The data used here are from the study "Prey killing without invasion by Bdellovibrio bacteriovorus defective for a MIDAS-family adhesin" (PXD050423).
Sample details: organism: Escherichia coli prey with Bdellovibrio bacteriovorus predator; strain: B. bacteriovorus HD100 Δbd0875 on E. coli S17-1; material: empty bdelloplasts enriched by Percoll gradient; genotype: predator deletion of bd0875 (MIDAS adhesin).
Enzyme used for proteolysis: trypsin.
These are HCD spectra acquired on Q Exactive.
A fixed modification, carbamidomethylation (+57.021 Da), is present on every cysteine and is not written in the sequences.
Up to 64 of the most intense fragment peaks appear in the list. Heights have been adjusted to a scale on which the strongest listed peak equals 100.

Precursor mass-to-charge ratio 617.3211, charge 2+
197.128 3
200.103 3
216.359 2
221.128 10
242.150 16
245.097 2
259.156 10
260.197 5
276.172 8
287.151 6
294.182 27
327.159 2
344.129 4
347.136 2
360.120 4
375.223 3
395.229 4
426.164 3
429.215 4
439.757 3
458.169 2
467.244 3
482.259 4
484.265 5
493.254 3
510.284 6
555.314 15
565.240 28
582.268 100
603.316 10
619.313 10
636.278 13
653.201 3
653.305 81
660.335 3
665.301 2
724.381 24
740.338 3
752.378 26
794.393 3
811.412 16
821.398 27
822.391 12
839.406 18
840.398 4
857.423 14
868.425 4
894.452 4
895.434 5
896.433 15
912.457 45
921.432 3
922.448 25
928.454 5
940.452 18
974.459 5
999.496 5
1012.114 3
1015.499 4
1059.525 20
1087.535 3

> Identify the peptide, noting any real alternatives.
RFYDAVSTFK, highly likely

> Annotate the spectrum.
294.182 = y(2) | 395.229 = y(3) | 482.259 = y(4) | 467.244 = b(3) | 582.268 = b(4) | 653.305 = b(5) | 327.159 = b(5)^2 | 752.378 = b(6) | 839.406 = b(7) | 940.452 = b(8) | 1087.535 = b(9) | 276.172 = y(2)-18 | 912.457 = y(8)-18 | 1059.525 = y(9)-18 | 287.151 = b(2)-17 | 565.240 = b(4)-17 | 636.278 = b(5)-17 | 821.398 = b(7)-18 | 922.448 = b(8)-18 | 724.381 = a(6) | 811.412 = a(7) | 426.164 = int(FYD)

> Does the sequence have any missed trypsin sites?
1, namely after R1.

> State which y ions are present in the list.
y2, y3 and y4.

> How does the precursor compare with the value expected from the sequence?
The theoretical m/z is 617.3168, which gives an error of +7.0 ppm.